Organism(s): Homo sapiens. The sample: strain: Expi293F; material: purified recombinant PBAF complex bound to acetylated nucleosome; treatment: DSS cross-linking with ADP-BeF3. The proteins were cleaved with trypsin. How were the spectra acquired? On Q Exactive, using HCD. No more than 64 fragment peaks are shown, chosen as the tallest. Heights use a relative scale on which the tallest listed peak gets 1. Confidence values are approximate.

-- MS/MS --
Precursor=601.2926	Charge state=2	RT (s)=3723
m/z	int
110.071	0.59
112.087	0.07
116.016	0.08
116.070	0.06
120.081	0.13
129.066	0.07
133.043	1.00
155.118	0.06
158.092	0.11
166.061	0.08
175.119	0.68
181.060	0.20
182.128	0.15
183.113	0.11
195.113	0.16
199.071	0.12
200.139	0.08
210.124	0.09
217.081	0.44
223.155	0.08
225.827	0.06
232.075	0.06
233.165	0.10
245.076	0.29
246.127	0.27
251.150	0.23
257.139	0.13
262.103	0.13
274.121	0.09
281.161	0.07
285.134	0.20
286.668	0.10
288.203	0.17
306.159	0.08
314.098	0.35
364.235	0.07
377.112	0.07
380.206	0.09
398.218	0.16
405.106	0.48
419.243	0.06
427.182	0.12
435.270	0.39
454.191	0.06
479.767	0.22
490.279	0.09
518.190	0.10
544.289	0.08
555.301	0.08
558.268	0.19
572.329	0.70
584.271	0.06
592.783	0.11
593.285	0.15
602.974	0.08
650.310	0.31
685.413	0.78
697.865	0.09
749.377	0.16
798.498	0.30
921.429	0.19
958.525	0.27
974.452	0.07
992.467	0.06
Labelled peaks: -
First choice: no confident match